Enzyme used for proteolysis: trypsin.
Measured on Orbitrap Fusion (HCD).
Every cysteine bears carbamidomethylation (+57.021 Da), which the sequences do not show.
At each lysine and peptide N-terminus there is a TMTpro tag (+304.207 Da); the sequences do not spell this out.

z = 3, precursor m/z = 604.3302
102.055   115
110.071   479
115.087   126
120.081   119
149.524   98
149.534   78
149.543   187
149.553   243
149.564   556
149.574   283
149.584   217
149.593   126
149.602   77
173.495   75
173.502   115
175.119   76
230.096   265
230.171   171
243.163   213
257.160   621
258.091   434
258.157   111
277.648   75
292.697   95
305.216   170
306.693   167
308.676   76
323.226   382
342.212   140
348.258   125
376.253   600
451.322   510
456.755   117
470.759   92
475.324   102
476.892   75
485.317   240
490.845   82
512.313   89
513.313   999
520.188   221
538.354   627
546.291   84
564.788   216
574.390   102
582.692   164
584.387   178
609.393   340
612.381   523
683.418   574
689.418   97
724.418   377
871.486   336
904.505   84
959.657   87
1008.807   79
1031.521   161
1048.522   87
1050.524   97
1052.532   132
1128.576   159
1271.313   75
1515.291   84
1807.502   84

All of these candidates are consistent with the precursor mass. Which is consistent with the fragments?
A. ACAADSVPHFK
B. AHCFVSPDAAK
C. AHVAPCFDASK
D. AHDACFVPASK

Option C.

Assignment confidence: very high
Fragment assignments:
* 451.322 = y1
* 538.354 = y2
* 609.393 = y3
* 724.418 = y4
* 871.486 = y5
* 1031.521 = y6
* 1128.576 = y7
* 564.788 = y7^2+
* 376.253 = b1
* 513.313 = b2
* 257.160 = b2^2+
* 612.381 = b3
* 306.693 = b3^2+
* 683.418 = b4
* 342.212 = b4^2+
* 470.759 = b6^2+
* 348.258 = a1
* 485.317 = a2
* 584.387 = a3
* 230.096 = internal-PC-CO
* 258.091 = internal-PC
* 520.188 = internal-PCFD
* 110.071 = imm. H
* 120.081 = imm. F
* 305.216 = intact tag